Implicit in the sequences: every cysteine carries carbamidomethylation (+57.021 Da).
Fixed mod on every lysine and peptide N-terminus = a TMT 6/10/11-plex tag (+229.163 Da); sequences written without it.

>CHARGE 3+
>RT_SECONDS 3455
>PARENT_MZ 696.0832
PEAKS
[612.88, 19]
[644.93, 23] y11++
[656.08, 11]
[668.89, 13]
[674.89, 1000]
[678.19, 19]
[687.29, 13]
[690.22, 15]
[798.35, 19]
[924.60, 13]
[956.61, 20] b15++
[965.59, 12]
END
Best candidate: IQVIDISM[Oxidation]ILAEAIRR, probability 0.60 or none of these, probability 0.40

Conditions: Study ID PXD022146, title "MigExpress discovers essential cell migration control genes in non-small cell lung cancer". Sample species: Homo sapiens. Conditions of this sample: material: cultured cells (cell lysate); medium: RPMI with 10% FBS. The enzyme used for digestion was trypsin. Spectra were acquired by CID fragmentation; the instrument was Orbitrap Fusion Lumos. Fragment tolerance: 0.5 m/z.